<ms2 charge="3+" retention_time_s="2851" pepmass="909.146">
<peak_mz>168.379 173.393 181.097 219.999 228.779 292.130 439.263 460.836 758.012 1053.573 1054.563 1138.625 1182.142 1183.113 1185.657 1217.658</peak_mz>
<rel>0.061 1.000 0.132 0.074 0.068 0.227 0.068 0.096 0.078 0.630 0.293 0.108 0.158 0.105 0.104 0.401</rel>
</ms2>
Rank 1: YQASGLPLLDLIQEGNM[Oxidation]GLIHAVEK [tentative]
Observed mass: 2724.416 Da
Fragment annotation: 292.130 [b2] | 1053.573 [y19^2] | 1138.625 [y21^2] | 1182.142 [y22^2] | 1185.657 [y23-CH4SO^2] | 1217.658 [y23^2]

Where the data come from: The sample is from Ferrimicrobium acidiphilum DSM 19497. Recorded for this sample: run type: fraction series; strain: DSM 19497; material: cells; fraction: basic reverse phase fraction 06. The digestion used trypsin. Instrument: Orbitrap Fusion, HCD.